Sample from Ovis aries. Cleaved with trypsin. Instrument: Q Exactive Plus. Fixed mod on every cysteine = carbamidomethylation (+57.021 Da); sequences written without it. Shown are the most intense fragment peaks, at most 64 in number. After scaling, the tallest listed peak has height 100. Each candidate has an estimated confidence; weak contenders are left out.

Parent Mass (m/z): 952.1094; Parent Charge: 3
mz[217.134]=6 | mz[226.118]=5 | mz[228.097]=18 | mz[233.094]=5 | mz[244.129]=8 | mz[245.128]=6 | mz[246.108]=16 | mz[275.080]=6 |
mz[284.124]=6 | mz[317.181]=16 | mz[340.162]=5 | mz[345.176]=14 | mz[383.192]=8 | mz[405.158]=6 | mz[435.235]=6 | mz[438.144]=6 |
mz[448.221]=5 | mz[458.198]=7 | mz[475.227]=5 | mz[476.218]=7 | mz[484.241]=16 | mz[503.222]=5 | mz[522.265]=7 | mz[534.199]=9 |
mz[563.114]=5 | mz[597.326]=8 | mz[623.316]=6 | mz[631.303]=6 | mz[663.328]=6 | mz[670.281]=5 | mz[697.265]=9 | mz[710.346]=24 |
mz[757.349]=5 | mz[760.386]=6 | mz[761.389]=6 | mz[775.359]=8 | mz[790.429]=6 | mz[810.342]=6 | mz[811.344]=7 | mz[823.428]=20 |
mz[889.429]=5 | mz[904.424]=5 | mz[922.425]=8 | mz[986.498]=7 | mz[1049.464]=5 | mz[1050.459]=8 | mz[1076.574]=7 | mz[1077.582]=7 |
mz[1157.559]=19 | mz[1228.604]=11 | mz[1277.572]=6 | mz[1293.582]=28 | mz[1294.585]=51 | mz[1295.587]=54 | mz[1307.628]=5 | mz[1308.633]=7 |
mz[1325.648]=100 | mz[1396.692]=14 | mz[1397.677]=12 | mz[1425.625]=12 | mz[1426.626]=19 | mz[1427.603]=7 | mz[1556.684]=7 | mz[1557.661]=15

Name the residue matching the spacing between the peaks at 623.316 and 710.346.
The peaks are 87.030 apart, matching serine (S) with residue mass 87.032.

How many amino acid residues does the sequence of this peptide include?
Its length is 26 residues.

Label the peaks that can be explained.
435.24 (y3 +PYR) | 522.27 (y4 +S) | 623.32 (y5 +T) | 710.35 (y6 +S) | 823.43 (y7 +L) | 986.50 (y8 +Y) | 1157.56 (y10 +GN) | 1228.60 (y11 +A) | 1325.65 (y12 +P) | 663.33 (y12²⁺) | 1396.69 (y13 +A) | 775.36 (b8) | 922.43 (b9 +F) | 1295.59 (b12 +VCN) | 1307.63 (y12-H2O) | 1308.63 (y12-NH3) | 757.35 (b8-H2O) | 904.42 (b9-H2O) | 1277.57 (b12-H2O) | 226.12 (internal PAG) | 275.08 (internal CN) | 340.16 (internal PAGN) | 438.14 (internal CNY) | 448.22 (internal GNYL) | 484.24 (internal PDSAL) | 503.22 (internal PAGNY)

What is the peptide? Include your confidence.
FGSPDSALFVCNYAPAGNYLSTSPYR
Confidence: 0.99

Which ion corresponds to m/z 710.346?
m/z: 710.346 | Ion: y6 | Description: the last 6 residues (STSPYR), charge 1+